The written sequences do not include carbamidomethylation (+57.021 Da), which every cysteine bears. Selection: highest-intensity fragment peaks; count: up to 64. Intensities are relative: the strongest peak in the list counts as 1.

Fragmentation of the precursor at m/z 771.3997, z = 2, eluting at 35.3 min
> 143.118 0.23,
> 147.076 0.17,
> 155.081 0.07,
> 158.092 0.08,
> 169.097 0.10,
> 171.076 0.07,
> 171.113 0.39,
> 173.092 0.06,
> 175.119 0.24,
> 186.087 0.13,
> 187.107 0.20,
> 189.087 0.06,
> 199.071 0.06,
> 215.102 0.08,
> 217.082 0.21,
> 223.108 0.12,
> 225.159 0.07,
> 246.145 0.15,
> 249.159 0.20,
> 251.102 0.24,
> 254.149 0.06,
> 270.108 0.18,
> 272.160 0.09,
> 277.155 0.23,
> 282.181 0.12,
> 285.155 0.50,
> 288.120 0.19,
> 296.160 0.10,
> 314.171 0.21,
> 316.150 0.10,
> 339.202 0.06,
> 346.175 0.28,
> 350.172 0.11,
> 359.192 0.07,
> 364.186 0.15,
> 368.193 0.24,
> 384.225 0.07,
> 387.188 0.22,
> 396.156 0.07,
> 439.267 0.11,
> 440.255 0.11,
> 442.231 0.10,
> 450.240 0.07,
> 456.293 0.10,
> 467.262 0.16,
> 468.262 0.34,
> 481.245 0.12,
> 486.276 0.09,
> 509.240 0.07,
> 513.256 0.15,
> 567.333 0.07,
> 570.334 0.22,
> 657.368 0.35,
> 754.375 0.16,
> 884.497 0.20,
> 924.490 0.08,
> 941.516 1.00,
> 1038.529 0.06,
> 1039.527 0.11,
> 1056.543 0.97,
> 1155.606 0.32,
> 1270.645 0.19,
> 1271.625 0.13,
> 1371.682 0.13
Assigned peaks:
- 941.516: y10
- 1056.543: y11
- 285.155: internal-GLN
- 171.113: b2
- 657.368: y7
- 1155.606: y12
- 175.119: y1
- 143.118: a2
- 570.334: y6
- 387.188: b4
- 217.082: internal-TD
- 187.107: internal-DV-CO
- 884.497: y9
- 288.120: internal-ATD
- 1270.645: y13
- 270.108: internal-ATD-H2O
- 1371.682: y14
- 282.181: internal-PAI
- 439.267: y4-NH3
- 456.293: y4
- 169.097: internal-PA
- 316.150: internal-TDV
- 272.160: b3
- 924.490: y10-NH3
- 158.092: y1-NH3
- 215.102: internal-DV
- 359.192: a4
- 155.081: internal-GP
- 339.202: internal-GPAI
- 173.092: internal-AT
- 189.087: internal-TD-CO
- 254.149: b3-H2O
- 199.071: internal-TD-H2O
- 1038.529: y11-H2O
Candidates:
#1 VATDVDGLNSGGPAIR (secure, 99%)
Modified residues: none | Molecular formula: C64H108N20O24 | Theoretical neutral mass: 1540.7845 Da | Intensity explained: 62% | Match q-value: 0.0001 | From protein: D-xylose 1-dehydrogenase (NADP(+), D-xylono-1,5-lactone-forming) (MMYC01_206926, A0A175VXA6)

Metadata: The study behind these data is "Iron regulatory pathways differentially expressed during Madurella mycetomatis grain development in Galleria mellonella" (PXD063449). This one is from Madurella mycetomatis. Madurella mycetomatis grain formation was studied in a Galleria mellonella larval infection model by transcriptomics. Conditions of this sample: strain: MM55; material: mycelia; treatment: iron limitation; time: 7 days; medium: iron-deplete yeast nitrogen base with glucose and glutamine, pH 6.5; extract: SDS lysate, FASP tryptic digest. Digest: trypsin. For these measurements the instrument was Q Exactive and fragmentation was done by HCD.